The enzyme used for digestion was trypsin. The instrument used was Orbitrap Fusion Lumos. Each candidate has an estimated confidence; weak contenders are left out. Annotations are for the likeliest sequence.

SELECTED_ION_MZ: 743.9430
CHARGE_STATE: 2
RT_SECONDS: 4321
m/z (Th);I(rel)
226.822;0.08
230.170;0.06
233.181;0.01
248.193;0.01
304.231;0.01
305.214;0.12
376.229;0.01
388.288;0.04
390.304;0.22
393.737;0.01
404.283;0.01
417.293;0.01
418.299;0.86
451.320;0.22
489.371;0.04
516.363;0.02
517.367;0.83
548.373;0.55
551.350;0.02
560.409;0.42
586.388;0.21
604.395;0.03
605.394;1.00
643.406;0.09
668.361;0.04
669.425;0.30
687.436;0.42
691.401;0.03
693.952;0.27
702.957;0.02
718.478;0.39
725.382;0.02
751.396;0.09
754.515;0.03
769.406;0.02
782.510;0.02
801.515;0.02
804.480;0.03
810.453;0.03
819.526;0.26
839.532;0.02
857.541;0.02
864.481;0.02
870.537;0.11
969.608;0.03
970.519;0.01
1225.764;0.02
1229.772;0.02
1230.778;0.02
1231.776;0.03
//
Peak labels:
451.320: y1
548.373: y2
605.394: y3
718.478: y4
819.526: y5
970.519: y6
418.299: b1
517.367: b2
668.361: b3
769.406: b4
801.515: y5-H2O
751.396: b4-H2O
864.481: b5-H2O
390.304: a1
489.371: a2
305.214: cleaved tag
Matches:
1) [TMTpro]-IVC[Trioxidation]TIGPK[TMTpro] (highly likely)
PTMs: a TMTpro tag on the N-terminus, trioxidation on C3 and a TMTpro tag on K8
Calculated mass: 1485.8722 Da
Backbone bonds with an ion: 7 of 7
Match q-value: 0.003
Order not fixed by the main ion series: none